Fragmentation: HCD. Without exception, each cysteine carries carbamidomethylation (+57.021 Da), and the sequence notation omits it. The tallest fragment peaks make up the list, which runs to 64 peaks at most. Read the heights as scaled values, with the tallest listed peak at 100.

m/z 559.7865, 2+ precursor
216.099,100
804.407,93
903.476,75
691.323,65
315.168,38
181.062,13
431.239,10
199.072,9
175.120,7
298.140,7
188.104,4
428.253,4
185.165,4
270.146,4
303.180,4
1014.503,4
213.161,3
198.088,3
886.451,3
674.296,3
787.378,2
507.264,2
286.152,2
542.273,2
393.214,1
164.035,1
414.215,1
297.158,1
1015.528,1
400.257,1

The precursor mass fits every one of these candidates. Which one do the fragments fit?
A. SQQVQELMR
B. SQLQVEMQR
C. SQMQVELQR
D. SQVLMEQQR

D

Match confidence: 99%
Explained peaks: 175.120 [y1+ +R], 303.180 [y2+ +Q], 431.239 [y3+ +Q], 691.323 [y5+ +ME], 804.407 [y6+ +L], 903.476 [y7+ +V], 216.099 [b2+ +SQ], 315.168 [b3+ +V], 428.253 [b4+ +L], 286.152 [y2-NH3+], 414.215 [y3-NH3+], 542.273 [y4-H2O+], 674.296 [y5-NH3+], 787.378 [y6-NH3+], 886.451 [y7-NH3+], 1014.503 [y8-NH3+], 507.264 [y8-H2O++], 198.088 [b2-H2O+], 199.072 [b2-NH3+], 297.158 [b3-H2O+], 298.140 [b3-NH3+], 188.104 [a2+], 400.257 [a4+], 185.165 [int. VL-CO], 213.161 [int. VL]